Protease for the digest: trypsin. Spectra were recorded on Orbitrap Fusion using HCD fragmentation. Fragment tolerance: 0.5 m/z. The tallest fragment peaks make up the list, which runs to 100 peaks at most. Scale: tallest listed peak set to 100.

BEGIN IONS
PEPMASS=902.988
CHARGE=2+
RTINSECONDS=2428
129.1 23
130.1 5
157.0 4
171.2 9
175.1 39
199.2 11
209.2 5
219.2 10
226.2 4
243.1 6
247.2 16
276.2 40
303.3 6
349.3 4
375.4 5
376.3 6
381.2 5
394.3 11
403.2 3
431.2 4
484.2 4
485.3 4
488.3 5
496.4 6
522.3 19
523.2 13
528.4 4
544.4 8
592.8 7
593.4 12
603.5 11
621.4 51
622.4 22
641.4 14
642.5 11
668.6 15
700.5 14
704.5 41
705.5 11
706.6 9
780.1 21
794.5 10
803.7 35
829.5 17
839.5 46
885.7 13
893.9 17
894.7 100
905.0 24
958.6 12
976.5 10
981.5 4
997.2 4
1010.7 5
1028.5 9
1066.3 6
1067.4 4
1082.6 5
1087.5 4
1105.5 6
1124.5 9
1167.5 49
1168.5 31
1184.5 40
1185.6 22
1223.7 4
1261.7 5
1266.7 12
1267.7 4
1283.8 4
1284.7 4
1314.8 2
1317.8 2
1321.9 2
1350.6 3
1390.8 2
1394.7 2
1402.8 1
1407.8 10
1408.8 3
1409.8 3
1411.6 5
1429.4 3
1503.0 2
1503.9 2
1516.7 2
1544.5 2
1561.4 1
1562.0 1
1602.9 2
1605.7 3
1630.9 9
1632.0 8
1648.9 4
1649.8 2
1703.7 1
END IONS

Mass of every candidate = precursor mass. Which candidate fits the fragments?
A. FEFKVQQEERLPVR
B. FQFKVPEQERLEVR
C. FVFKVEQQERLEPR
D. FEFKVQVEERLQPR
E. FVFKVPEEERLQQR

Choose E, FVFKVPEEERLQQR. How many b and y ions does each candidate match? 5 for A, 6 for B, 15 for C, 3 for D and 25 for E.

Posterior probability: 99%
What each peak is: 157.0: y1-H2O, 175.1: y1, 219.2: a2, 247.2: b2, 303.3: y2, 376.3: b3-H2O, 394.3: b3, 431.2: y3, 522.3: b4, 544.4: y4, 592.8: y9^2, 593.4: a5, 603.5: b5-H2O, 621.4: b5, 622.4: b5 M+1, 700.5: y5 or b6-H2O, 780.1: y12^2, 829.5: y6 or b7-H2O, 893.9: prec-H2O^2, 958.6: y7, 976.5: b8, 1105.5: b9, 1167.5: y9-NH3, 1168.5: y9-NH3 M+1, 1184.5: y9, 1185.6: y9 M+1, 1261.7: b10, 1266.7: y10-NH3, 1267.7: y10-NH3 M+1, 1283.8: y10, 1284.7: y10 M+1, 1630.9: b13, 1632.0: b13 M+1